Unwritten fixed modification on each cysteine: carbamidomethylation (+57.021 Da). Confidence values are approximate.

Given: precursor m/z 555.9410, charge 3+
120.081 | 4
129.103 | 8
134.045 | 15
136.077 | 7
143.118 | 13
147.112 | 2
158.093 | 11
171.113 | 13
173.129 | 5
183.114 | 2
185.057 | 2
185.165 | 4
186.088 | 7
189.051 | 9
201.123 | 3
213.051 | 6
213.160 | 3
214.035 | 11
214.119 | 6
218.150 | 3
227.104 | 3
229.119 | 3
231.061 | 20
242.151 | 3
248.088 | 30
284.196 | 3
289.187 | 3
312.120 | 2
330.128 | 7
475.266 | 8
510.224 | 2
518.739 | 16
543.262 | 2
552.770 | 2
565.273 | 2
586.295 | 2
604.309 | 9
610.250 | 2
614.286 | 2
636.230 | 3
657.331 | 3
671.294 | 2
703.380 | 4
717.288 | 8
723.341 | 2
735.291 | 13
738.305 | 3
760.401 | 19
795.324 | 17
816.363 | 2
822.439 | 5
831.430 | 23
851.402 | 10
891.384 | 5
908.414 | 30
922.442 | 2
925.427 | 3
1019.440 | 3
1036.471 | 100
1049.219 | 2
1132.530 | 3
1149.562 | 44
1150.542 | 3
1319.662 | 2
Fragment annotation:
134.045 y(1)
248.088 y(2)
186.088 b(2)
565.273 b(5)
795.324 b(7)
908.414 b(8)
1036.471 b(9)
518.739 b(9)++
1149.562 b(10)
1319.662 b(12)
231.061 y(2)-NH3
330.128 y(3)-NH3
891.384 b(8)-NH3
1019.440 b(9)-NH3
510.224 b(9)-NH3++
1132.530 b(10)-NH3
158.093 a(2)
143.118 internal VA-CO
171.113 internal VA
185.165 internal IV-CO
201.123 internal DI-CO
213.160 internal IV
214.119 internal VN
229.119 internal DI
242.151 internal IQ
284.196 internal IVA
First choice: NAIEHDDIQIVAVND, confident, 99%
Modifications: none; Formula: C70H112N20O27; Calculated mass: 1664.8006 Da; Error: +0.4 ppm; Share of listed intensity explained: 65%; Bonds covered: 9 of 14; Protein's organism: Sordaria macrospora; Neutral mass: 1664.801 Da; Residues whose order the peaks leave open: N1-A2, I3-H5, V11-A12

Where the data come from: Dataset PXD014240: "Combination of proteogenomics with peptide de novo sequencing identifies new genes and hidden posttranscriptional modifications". The analysed material came from Sordaria macrospora. Conditions of this sample: strain: R19027 (wild type); genotype: wild type; genome: PRJNA391581; material: mycelium; time: 7 days; medium: BMM liquid medium; method: trypsin digestion, pH 8. Proteolysis: trypsin.